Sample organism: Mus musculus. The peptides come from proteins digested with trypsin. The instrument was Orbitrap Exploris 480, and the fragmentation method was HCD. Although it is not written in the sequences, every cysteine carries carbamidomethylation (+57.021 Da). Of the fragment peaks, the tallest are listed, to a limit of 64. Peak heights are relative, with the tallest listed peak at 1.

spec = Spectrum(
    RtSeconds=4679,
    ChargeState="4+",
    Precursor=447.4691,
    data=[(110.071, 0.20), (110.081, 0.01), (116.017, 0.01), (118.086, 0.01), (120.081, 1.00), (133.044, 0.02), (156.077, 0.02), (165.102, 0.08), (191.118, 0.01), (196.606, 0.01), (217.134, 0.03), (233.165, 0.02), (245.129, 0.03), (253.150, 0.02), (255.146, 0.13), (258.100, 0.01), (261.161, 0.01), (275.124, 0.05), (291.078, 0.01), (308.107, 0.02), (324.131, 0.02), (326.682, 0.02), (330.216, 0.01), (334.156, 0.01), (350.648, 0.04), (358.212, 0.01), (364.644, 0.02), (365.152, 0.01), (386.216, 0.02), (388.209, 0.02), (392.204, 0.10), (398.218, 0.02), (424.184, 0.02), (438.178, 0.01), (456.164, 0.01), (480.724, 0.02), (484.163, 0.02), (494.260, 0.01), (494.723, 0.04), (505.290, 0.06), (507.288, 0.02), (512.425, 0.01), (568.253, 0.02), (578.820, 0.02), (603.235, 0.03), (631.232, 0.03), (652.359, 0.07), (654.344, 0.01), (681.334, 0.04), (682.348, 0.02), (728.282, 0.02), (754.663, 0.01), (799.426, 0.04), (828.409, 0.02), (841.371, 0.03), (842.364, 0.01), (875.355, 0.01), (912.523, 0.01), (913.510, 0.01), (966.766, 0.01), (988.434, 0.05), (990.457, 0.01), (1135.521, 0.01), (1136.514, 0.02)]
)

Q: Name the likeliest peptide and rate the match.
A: {"FCADHPFLFFIHHV": "near certain, 99%"}

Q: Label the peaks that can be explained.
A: y1 (118.086), y2 (255.146), y3 (392.204), y3++ (196.606), y4 (505.290), y4++ (253.150), y5 (652.359), y5++ (326.682), y6 (799.426), y7 (912.523), y9++ (578.820), y9+++ (386.216), b2 (308.107), b5 (631.232), b6 (728.282), b6++ (364.644), b7 (875.355), b7++ (438.178), b8 (988.434), b8++ (494.723), b9 (1135.521), b9++ (568.253), a5 (603.235), internal PF-CO (217.134), internal FL-CO (233.165), internal PF (245.129), internal FL (261.161), internal HH (275.124), internal ADH (324.131), internal PFL (358.212), internal IHH (388.209), internal FIH (398.218), internal CADH (484.163), Imm-H (110.071), Imm-F (120.081), Imm-C(cam) (133.044), b9 M+1 (1136.514)

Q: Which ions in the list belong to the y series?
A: y1, y2, y3, y4, y5, y6, y7 and y9.

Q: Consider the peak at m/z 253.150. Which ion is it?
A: m/z 253.150 is y4++: the last 4 residues (IHHV), charge 2+.